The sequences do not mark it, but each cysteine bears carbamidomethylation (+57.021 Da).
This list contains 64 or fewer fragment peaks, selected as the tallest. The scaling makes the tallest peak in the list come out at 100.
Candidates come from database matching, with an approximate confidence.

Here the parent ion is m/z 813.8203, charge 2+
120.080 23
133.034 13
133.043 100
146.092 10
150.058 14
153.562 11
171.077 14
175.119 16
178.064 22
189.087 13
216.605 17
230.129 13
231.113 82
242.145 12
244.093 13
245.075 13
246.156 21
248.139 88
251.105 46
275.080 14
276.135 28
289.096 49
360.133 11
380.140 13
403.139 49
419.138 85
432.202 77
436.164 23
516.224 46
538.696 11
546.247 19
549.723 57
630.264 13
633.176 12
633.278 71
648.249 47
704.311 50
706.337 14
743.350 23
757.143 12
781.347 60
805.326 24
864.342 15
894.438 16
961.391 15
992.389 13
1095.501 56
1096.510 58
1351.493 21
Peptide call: QFCQANTEHMETM
Assignment confidence: confident, 99%
PTMs: only the fixed ones
Elemental formula: C65H99N19O24S3
Calculated monoisotopic mass: 1625.6272 Da
Precursor error: -0.7 ppm
Intensity explained: 38%
Backbone bonds with an ion: 6 of 12
Protein: ERAP1-like C-terminal domain-containing protein (TRIADDRAFT_55462, B3RUY9)
Position in protein: 278-290
Measured neutral mass: 1625.626 Da
Order not fixed by the main ion series: Q1-F2, Q4-A5, N6-E8, H9-E11
Annotated peaks: [(150.06, "y1"), (251.11, "y2"), (648.25, "y5"), (992.39, "y8"), (1351.49, "y11"), (276.14, "b2"), (436.16, "b3"), (380.14, "y6-18(2+)"), (419.14, "b3-17"), (961.39, "b8-18"), (549.72, "b9-18(2+)"), (248.14, "a2"), (360.13, "internal CQA"), (120.08, "F immonium"), (133.04, "C(cam) immonium")]

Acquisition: The material is from Trichoplax sp. H2. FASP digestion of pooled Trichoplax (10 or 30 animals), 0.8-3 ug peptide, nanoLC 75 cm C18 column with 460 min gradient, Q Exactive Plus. Sample details: material: whole animals. The digesting enzyme was trypsin. Fragmentation = HCD.